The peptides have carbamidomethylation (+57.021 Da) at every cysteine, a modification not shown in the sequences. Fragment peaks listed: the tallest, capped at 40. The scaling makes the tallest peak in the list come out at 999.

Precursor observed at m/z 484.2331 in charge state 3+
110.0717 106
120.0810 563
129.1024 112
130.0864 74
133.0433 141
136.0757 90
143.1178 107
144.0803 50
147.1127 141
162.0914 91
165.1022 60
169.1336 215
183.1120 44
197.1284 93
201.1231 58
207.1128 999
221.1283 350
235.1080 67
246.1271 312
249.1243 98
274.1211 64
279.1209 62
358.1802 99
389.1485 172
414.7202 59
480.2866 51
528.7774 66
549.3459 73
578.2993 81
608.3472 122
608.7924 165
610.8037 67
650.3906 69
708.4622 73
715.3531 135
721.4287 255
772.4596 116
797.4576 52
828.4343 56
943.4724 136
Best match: SFCLDIHNMSVK (confident)
PTMs: only the fixed ones; Chemical formula: C62H99N17O19S2; Theoretical neutral mass: 1449.6745 Da; Mass error: +2.1 ppm; Bonds covered: 7 of 11; Source protein: 26S proteasome non-ATPase regulatory subunit 3 (PSMD3, O43242); Order taken from the database: S1-F2, N8-V11
Fragment assignments: 147.1127 is y(1); 578.2993 is y(5); 715.3531 is y(6); 358.1802 is y(6) 2+; 828.4343 is y(7); 414.7202 is y(7) 2+; 943.4724 is y(8); 528.7774 is y(9) 2+; 608.7924 is y(10) 2+; 235.1080 is b(2); 129.1024 is y(1)-H2O; 130.0864 is y(1)-NH3; 207.1128 is a(2); 246.1271 is int. CL-CO; 274.1211 is int. CL; 389.1485 is int. CLD; 110.0717 is immonium H; 120.0810 is immonium F; 133.0433 is immonium C(cam)

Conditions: Origin (species): Homo sapiens. Experimental condition: extract: diGly (K-epsilon-GG) ubiquitin remnant enrichment; method: triplex SILAC (light/medium/heavy), basic reversed-phase fractionation, Q Exactive; silac mix: light DMSO, medium lenalidomide 1 uM, heavy lenalidomide 10 uM; fraction: 4. Fragmentation mode: HCD.